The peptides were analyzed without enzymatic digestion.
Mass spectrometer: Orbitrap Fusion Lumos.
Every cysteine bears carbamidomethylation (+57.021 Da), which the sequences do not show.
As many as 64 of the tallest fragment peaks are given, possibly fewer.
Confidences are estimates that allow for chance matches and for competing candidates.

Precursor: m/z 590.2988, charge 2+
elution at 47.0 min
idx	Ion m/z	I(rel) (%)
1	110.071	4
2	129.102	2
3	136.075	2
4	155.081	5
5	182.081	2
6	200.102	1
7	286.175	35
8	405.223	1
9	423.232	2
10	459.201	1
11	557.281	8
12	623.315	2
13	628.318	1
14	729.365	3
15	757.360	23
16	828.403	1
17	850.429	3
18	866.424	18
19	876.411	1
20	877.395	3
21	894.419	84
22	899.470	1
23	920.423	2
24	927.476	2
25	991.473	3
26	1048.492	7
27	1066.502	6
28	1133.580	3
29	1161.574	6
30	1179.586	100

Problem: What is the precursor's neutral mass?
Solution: Neutral mass = 2 × (m/z − 1.00728) = 1178.583 Da.

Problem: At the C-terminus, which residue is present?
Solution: L/I, that is, leucine or isoleucine.

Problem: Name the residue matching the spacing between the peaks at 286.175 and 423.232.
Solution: Gap of 137.057 observed, consistent with residue mass 137.059 for histidine (H).

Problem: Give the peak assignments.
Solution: 286.18 (y3+), 423.23 (y4+), 623.32 (y6+), 557.28 (b4+), 628.32 (b5+), 757.36 (b6+), 894.42 (b7+), 991.47 (b8+), 1048.49 (b9+), 405.22 (y4-H2O+), 876.41 (b7-H2O+), 877.40 (b7-NH3+), 729.37 (a6+), 866.42 (a7+), 1179.59 (parent+), 155.08 (int(PG)), 110.07 (imm H)

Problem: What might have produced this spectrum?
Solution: RVWDAEHPGL (0.99)